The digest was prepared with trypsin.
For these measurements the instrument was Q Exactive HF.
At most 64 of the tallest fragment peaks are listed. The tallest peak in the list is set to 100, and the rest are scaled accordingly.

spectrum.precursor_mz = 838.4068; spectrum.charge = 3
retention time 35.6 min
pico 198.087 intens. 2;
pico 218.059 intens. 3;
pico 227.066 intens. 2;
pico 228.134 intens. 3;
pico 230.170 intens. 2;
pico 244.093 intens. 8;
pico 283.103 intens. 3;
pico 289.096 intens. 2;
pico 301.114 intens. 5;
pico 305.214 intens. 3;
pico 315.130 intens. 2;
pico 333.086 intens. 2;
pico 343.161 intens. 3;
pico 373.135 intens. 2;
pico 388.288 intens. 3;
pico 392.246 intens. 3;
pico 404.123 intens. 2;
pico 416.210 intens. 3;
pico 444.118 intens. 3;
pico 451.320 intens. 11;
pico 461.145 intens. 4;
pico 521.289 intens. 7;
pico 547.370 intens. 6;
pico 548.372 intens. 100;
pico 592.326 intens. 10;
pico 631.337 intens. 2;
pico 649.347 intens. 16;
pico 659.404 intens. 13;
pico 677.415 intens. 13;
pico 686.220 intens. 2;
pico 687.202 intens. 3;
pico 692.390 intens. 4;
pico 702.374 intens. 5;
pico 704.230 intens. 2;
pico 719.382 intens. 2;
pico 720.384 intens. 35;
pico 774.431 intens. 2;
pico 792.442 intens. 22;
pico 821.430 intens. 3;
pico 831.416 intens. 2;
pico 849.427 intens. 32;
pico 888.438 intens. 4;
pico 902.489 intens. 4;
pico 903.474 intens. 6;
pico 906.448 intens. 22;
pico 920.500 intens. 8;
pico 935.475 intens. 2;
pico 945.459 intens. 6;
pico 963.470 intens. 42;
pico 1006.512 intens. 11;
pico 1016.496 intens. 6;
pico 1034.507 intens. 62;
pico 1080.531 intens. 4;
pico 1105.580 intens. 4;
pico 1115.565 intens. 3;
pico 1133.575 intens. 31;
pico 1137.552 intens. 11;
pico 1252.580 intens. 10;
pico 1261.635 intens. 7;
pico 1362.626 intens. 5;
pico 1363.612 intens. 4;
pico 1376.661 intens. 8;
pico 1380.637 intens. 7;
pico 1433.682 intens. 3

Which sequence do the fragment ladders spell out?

The precursor's neutral mass is 2512.199 Da, given m/z 838.4068 and charge 3+.

y ions: C-terminus first, starting mass water plus a proton (19.018):
y1 451.320: +432.302 = K(+304.21)
y2 548.372: +97.052 = P
y3 677.415: +129.043 = E
y4 792.442: +115.027 = D
y5 920.500: +128.058 = Q
y6 1080.531: +160.031 = C(+57.02)
y7 1137.552: +57.021 = G
y8 1252.580: +115.028 = perhaps D
y9 1380.637: +128.057 = Q
Gap between the last y ion and the whole peptide (MH+): 1132.57 = a gap, left open

b fragments, read from the N-terminus, starting with one proton (1.007):
b1 392.246: +391.239 = S with the terminal +304.21
b2 521.289: +129.043 = E
b3 592.326: +71.037 = A
b4 649.347: +57.021 = G
b5 720.384: +71.037 = A
b6 849.427: +129.043 = E
b7 906.448: +57.021 = G
b8 963.470: +57.022 = G
b9 1034.507: +71.037 = A
b10 1133.575: +99.068 = V
b11 1261.635: +128.060 = Q
b12 1376.661: +115.026 = perhaps D
b13 1433.682: +57.021 = G

Together the steps give [+304.2071]-SEAGAEGGAVQ[115.026]GC[+57.0215]QDEPK[+304.2071], with each open stretch written as its mass.

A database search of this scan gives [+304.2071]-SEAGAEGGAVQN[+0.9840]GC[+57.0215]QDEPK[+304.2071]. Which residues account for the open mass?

N[+0.9840] accounts for the 115.026 gap (calc. 115.027).
Its calculated mass is 2512.200 Da, and the precursor gives 2512.199.

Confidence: firm
Peak identities:
451.320,y1
548.372,y2
677.415,y3
792.442,y4
920.500,y5
1080.531,y6
1137.552,y7
1252.580,y8
1380.637,y9
392.246,b1
521.289,b2
592.326,b3
649.347,b4
720.384,b5
849.427,b6
906.448,b7
963.470,b8
1034.507,b9
1133.575,b10
1261.635,b11
1376.661,b12
1433.682,b13
659.404,y3-H2O
774.431,y4-H2O
902.489,y5-H2O
903.474,y5-NH3
1362.626,y9-H2O
1363.612,y9-NH3
631.337,b4-H2O
702.374,b5-H2O
831.416,b6-H2O
888.438,b7-H2O
945.459,b8-H2O
1016.496,b9-H2O
1115.565,b10-H2O
692.390,a5
821.430,a6
935.475,a8
1006.512,a9
1105.580,a10
218.059,internal-GC[+57.0215]
228.134,internal-VQ
244.093,internal-QN[+0.9840]
289.096,internal-C[+57.0215]Q
301.114,internal-QN[+0.9840]G
315.130,internal-GAEG
333.086,internal-N[+0.9840]GC[+57.0215]
343.161,internal-VQN[+0.9840]
373.135,internal-QDE
404.123,internal-C[+57.0215]QD
461.145,internal-QN[+0.9840]GC[+57.0215]
305.214,tag ion